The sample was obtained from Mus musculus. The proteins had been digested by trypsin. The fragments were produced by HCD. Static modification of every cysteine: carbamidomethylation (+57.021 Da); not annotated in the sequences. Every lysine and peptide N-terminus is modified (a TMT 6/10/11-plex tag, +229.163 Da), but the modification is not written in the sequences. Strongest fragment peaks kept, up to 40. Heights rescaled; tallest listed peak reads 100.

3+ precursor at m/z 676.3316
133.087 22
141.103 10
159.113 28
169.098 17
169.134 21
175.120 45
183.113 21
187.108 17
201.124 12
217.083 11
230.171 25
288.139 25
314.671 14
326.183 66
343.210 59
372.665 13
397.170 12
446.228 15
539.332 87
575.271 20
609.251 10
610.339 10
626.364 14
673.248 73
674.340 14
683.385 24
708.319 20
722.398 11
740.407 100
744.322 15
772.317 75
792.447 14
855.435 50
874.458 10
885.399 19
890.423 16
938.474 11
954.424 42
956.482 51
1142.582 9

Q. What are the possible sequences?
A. S(ph)M(ox)EVLSVTDGGSPVPAR
Estimated confidence: confident, 99%
Next best: n/a

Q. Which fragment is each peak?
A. internal PA-CO = 141.103, internal SV-CO = 159.113, internal PA = 169.098, y1 = 175.120, internal LS-H2O = 183.113, internal SV = 187.108, internal LS = 201.124, internal TD = 217.083, tag ion = 230.171, y3-NH3 = 326.183, y3 = 343.210, b1 = 397.170, b2-H3PO4 = 446.228, y5 = 539.332, b3-H3PO4 = 575.271, b3-CH4SO = 609.251, y6 = 626.364, b3 = 673.248, b4-H3PO4 = 674.340, y7 = 683.385, b4-CH4SO = 708.319, y8-H2O = 722.398, y8 = 740.407, a4 = 744.322, b4 = 772.317, y9 = 855.435, b6-H3PO4 = 874.458, b5 = 885.399, y10-H2O = 938.474, b6-H2O = 954.424, y10 = 956.482, y12 = 1142.582

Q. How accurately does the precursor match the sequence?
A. Taking 676.3288 as the calculated m/z, the error equals +4.2 ppm.

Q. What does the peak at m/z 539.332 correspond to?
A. Peak m/z 539.332 -> y5: the last 5 residues (PVPAR), charge 1+.